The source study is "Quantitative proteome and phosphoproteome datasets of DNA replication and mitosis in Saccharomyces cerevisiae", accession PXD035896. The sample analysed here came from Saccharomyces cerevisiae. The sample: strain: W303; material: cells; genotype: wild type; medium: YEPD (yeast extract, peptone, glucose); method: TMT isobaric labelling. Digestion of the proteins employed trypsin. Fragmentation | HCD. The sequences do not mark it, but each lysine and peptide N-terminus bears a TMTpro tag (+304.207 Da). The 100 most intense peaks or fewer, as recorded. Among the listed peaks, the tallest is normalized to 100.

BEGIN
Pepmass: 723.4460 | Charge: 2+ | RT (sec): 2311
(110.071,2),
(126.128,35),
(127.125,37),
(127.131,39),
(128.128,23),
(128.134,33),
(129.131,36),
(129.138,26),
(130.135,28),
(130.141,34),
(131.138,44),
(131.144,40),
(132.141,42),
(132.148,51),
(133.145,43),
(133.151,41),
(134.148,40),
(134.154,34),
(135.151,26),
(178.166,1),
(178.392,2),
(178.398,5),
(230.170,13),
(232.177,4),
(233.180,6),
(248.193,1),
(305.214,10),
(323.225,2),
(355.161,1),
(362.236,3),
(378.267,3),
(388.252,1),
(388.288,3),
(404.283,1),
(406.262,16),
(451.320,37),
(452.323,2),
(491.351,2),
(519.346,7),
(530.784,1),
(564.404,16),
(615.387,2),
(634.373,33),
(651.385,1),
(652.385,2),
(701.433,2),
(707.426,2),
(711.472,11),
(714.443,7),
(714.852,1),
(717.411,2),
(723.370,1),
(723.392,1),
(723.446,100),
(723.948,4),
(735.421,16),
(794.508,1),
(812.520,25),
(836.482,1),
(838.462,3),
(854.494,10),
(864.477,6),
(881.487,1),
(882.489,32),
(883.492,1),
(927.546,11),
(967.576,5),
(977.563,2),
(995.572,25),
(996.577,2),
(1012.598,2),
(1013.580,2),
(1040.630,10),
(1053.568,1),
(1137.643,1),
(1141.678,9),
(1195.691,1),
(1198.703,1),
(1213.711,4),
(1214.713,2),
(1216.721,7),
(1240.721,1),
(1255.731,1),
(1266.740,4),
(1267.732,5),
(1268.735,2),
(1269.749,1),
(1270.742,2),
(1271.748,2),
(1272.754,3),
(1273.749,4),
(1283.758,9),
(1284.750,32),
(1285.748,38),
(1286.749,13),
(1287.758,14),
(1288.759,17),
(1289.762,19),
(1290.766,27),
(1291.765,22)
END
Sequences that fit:
1. TLDTFIK (near certain, 99%)
Elemental formula: C55[13C]14H114N10[15N]4O18
Mass error: -0.8 ppm
Share of listed intensity explained: 77%
Cleavages seen: 6 of 6
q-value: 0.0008
Taxon: Saccharomyces cerevisiae
What each peak is: 723.446 -> p^2 | 132.148 -> tag reporter | 131.138 -> tag reporter | 133.145 -> tag reporter | 132.141 -> tag reporter | 133.151 -> tag reporter | 131.144 -> tag reporter | 134.148 -> tag reporter | 127.131 -> tag reporter | 451.320 -> y1 | 127.125 -> tag reporter | 129.131 -> tag reporter | 126.128 -> tag reporter | 130.141 -> tag reporter | 134.154 -> tag reporter | 634.373 -> b3 | 128.134 -> tag reporter | 882.489 -> b5 | 130.135 -> tag reporter | 135.151 -> tag reporter | 129.138 -> tag reporter | 995.572 -> b6 | 812.520 -> y4 | 128.128 -> tag reporter | 564.404 -> y2 | 406.262 -> b1 | 735.421 -> b4 | 711.472 -> y3 | 927.546 -> y5 | 854.494 -> a5 | 305.214 -> whole tag | 1040.630 -> y6 | 519.346 -> b2 | 714.443 -> p-18^2 | 864.477 -> b5-18 | 967.576 -> a6 | 723.948 -> p^2 iso1 | 378.267 -> a1 | 717.411 -> b4-18 | 491.351 -> a2 | 707.426 -> a4 | 996.577 -> b6 iso1 | 977.563 -> b6-18 | 452.323 -> y1 iso1 | 794.508 -> y4-18 | 883.492 -> b5 iso1